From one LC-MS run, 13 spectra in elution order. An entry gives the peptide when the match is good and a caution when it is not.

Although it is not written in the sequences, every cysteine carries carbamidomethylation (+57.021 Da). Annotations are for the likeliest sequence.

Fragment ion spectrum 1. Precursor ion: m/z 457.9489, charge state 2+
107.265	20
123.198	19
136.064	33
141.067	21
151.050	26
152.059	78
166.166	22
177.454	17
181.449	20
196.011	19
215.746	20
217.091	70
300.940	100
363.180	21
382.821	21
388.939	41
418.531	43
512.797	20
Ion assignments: no assignments
Shortlist: unknown
Neutral mass: 913.883 Da

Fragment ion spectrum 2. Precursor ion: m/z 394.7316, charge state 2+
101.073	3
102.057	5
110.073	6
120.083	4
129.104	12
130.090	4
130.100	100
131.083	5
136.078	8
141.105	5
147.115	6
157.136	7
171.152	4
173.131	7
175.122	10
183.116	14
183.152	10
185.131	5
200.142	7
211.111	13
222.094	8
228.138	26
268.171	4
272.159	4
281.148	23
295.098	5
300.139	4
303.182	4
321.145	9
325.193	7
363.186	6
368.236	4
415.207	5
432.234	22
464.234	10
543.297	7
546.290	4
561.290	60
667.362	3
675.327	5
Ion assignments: no assignments
Shortlist: unassigned
Neutral mass: 787.449 Da

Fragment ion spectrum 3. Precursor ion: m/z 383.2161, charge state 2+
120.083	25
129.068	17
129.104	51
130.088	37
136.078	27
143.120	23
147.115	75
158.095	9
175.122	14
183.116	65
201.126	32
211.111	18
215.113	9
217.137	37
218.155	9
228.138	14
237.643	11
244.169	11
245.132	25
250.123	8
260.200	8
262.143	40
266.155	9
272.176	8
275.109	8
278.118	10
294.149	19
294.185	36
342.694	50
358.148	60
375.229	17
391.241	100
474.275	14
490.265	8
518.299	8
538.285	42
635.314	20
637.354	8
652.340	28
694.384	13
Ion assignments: y1 +K at 147.115, y2 +I at 260.200, y5 +DYV at 637.354, y6 +G at 694.384, b2 +AG at 129.068, y1-18 at 129.104, y1-17 at 130.088, imm Y at 136.078
Shortlist:
  AGDYVIK | 60%
Neutral mass: 764.418 Da

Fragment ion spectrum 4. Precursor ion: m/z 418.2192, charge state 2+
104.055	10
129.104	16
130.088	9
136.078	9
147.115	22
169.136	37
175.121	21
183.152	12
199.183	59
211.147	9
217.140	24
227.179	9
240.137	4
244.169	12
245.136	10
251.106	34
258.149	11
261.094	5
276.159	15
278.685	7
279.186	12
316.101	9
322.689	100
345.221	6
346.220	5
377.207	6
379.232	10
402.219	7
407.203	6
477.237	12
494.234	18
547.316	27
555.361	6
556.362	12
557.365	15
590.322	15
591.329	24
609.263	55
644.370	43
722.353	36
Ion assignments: y1 +K at 147.115, y2 +E at 276.159, y3 +M at 407.203, y4 +S at 494.234, y5 +D at 609.263, y6 +L at 722.353, b2 +LL at 227.179, y1-18 at 129.104, y1-17 at 130.088, y2-18 at 258.149, a2 at 199.183, imm M at 104.055
Shortlist:
  LLDSMEK | 90%
Elemental formula: C35H62N8O13S
Calculated mass: 834.4157 Da
Mass error: +9.7 ppm
Matched intensity: 35%
Neutral mass: 834.424 Da
Residues whose order the peaks leave open: none

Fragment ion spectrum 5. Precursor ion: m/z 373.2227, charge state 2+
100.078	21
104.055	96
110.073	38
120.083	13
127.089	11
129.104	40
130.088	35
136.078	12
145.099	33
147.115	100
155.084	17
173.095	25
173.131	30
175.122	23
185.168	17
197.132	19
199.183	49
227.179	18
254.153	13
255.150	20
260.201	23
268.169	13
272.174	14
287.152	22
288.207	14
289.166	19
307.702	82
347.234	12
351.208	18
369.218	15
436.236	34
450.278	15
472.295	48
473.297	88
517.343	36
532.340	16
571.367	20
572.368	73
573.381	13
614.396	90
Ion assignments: y1 +K at 147.115, y3 +TV at 347.234, y5 +GL at 517.343, y6 +P at 614.396, y6^2 at 307.702, y1-18 at 129.104, y1-17 at 130.088, PGL internal at 268.169, PGLT internal at 369.218, imm M at 104.055
Shortlist:
  MPGLTVK | 75%
Neutral mass: 744.431 Da

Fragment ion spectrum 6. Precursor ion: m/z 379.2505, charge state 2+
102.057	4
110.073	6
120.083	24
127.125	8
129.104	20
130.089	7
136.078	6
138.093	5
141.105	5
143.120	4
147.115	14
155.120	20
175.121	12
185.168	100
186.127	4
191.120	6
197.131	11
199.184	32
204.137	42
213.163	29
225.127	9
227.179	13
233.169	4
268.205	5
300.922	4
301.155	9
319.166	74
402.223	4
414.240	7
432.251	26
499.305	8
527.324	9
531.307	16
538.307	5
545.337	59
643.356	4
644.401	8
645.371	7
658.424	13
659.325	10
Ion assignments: y1 +K at 147.115, y2 +G at 204.137, y3 +D at 319.166, y4 +I at 432.251, y5 +I at 545.337, y6 +V at 644.401, b2 +IV at 213.163, y1-18 at 129.104, y1-17 at 130.089, y2-18 at 186.127, y3-18 at 301.155, y4-18 at 414.240, y5-18 at 527.324, a2 at 185.168, II-28 internal at 199.184, II internal at 227.179
Shortlist:
  IVIIDGK | 98%
Elemental formula: C35H64N8O10
Calculated mass: 756.4745 Da
Mass error: +15.7 ppm
Matched intensity: 69%
Neutral mass: 756.486 Da
Residues whose order the peaks leave open: none

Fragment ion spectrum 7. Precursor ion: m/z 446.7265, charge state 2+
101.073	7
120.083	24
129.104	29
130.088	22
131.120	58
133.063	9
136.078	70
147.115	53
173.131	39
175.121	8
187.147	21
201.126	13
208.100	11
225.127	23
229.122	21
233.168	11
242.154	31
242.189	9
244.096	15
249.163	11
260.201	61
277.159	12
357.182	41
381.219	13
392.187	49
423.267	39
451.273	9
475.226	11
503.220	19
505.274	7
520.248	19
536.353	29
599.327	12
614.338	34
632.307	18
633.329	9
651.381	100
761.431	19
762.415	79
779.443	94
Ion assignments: no assignments
Shortlist: unknown
Neutral mass: 891.438 Da

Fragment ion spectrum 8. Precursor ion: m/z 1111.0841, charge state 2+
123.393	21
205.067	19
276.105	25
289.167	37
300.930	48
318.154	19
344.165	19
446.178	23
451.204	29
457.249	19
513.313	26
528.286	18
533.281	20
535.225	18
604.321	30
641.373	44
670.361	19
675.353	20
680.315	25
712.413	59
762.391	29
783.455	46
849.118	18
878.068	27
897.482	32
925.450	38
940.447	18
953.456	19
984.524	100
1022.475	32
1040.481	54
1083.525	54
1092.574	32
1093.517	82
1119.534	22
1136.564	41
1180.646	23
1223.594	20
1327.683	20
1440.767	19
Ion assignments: no assignments
Shortlist: unknown
Neutral mass: 2220.154 Da

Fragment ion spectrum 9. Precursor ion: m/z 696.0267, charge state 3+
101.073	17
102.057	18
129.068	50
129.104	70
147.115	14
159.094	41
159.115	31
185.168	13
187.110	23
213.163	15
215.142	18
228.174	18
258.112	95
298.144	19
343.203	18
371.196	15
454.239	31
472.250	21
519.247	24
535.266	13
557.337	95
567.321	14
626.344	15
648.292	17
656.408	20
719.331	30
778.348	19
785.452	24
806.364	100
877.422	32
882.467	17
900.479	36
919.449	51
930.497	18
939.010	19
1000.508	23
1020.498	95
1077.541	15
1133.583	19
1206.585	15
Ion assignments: no assignments
Shortlist: unidentified
Neutral mass: 2085.058 Da

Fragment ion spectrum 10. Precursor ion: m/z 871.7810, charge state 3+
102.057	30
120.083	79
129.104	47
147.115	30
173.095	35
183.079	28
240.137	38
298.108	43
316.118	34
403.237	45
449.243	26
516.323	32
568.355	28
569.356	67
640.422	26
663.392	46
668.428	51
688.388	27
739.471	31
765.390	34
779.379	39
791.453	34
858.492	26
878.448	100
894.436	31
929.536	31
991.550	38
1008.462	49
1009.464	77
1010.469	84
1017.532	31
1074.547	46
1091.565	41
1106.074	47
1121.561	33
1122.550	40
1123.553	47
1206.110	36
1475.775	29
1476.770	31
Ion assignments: y1 +K at 147.115, y4 +ANA at 403.237, y5 +I at 516.323, y6 +F at 663.392, y1-18 at 129.104, imm E at 102.057, imm F at 120.083
Shortlist:
  TDSLFVRFNVDNGGEIGEFIANAK | 60%
Neutral mass: 2612.321 Da

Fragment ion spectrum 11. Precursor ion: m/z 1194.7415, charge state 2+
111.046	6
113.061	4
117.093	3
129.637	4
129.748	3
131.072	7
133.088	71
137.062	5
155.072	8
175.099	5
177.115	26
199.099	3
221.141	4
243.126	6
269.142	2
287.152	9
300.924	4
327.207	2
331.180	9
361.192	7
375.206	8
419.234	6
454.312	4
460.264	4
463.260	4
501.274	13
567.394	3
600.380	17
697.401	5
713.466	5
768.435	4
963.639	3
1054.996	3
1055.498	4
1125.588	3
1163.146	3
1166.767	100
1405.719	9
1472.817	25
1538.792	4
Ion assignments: no assignments
Shortlist: no peptide assigned
Neutral mass: 2387.468 Da

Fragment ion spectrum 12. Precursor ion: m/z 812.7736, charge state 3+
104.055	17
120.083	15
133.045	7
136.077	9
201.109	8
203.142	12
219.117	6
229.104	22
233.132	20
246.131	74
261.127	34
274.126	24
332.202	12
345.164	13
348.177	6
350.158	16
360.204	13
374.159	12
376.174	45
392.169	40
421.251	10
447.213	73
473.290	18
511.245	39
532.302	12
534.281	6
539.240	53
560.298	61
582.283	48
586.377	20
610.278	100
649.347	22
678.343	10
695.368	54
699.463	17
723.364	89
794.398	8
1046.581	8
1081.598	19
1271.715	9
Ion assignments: no assignments
Shortlist: no confident match
Neutral mass: 2435.299 Da

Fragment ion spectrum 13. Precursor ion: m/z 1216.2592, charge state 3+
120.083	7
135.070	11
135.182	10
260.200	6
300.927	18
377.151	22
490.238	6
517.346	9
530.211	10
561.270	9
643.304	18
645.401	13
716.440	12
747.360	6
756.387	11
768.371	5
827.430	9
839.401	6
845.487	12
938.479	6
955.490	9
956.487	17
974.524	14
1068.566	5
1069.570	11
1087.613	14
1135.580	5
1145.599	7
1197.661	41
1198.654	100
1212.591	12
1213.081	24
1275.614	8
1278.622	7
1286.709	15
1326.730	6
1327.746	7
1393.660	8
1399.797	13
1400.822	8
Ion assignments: no assignments
Shortlist: no reliable match
Neutral mass: 3645.756 Da

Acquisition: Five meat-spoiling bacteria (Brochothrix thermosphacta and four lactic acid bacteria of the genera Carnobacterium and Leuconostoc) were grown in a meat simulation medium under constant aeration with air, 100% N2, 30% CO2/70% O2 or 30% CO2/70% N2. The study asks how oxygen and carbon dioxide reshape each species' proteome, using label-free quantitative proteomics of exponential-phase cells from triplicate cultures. Recorded for this sample: material: bacterial cells; medium: meat simulation medium; time: exponential growth phase. Digestion protease: trypsin. The instrument in this experiment was Q Exactive HF-X; ions were fragmented by HCD.